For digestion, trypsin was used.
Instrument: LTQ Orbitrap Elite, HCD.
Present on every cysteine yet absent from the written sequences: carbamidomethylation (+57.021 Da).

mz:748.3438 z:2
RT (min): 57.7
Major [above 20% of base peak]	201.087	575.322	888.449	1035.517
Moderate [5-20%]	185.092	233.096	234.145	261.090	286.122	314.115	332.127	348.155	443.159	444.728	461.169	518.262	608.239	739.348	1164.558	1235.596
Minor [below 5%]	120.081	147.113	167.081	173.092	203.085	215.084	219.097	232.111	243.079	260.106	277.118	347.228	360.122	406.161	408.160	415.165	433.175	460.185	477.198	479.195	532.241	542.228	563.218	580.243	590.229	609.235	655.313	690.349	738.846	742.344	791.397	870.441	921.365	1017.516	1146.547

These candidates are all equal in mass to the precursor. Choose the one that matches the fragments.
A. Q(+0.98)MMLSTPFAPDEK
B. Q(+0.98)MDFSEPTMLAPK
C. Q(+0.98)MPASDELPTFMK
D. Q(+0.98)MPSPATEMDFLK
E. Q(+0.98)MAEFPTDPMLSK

The peptide is Q(+0.98)MAEFPTDPMLSK (E). The number of matched b and y ions is 3 for A, 3 for B, 3 for C, 4 for D and 17 for E.

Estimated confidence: 99%
Peaks accounted for: y8 at 888.449, y9 at 1035.517, y5 at 575.322, int AE at 201.087, b4-H2O at 443.159, a2 at 233.096, y11 at 1235.596, b4 at 461.169, b2 at 261.090, b3-H2O at 314.115, b3 at 332.127, y10 at 1164.558, y8++ at 444.728, y9++ at 518.262, int AEF at 348.155, b5 at 608.239, y2 at 234.145, y7 at 791.397, a5 at 580.243, b2-H2O at 243.079, int PTDPML at 655.313, immonium F at 120.081, y6 at 690.349, b5-H2O at 590.229, int EF at 277.118, a4 at 433.175, int MAEF at 479.195, y8-H2O at 870.441, y3 at 347.228, int PTDPM at 542.228, y10-H2O at 1146.547, int MA at 203.085, y1 at 147.113, int AE-CO at 173.092, b8 at 921.365, y9-H2O at 1017.516